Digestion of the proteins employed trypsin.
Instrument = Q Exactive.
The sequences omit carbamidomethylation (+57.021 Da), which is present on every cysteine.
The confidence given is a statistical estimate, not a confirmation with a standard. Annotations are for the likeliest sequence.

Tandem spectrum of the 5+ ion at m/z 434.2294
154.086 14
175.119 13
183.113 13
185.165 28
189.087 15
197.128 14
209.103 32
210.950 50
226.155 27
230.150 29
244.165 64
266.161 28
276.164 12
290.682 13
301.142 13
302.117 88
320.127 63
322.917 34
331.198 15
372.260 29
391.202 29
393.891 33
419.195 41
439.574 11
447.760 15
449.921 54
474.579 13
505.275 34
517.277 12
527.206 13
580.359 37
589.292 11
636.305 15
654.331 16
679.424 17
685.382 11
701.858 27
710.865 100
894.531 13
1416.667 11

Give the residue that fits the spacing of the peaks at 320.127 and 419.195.
The two peaks differ by 99.068; this matches valine (V), residue mass 99.068.

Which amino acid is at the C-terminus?
K (lysine).

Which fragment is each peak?
244.17 (y(2)) | 372.26 (y(3)) | 580.36 (y(5)) | 290.68 (y(5)^2+) | 679.42 (y(6)) | 447.76 (y(8)^2+) | 505.28 (y(9)^2+) | 710.87 (y(13)^2+) | 189.09 (b(2)) | 320.13 (b(3)) | 419.20 (b(4)) | 226.16 (y(2)-H2O) | 701.86 (y(13)-H2O^2+) | 302.12 (b(3)-H2O) | 391.20 (a(4)) | 209.10 (internal AH) | 230.15 (internal TK) | 266.16 (internal HK) | 527.21 (internal PQGED)

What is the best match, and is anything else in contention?
1) TSMVVTKPQGEDSQVAHKPK (99%)

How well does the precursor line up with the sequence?
The calculated m/z is 434.2293, so the error is +0.1 ppm.

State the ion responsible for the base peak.
The ion at m/z 710.865 is y(13)^2+, corresponding to the last 13 residues (PQGEDSQVAHKPK), charge 2+.

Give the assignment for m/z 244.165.
The ion y(2) accounts for m/z 244.165: the last 2 residues (PK), charge 1+.

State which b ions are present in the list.
b2, b3 and b4.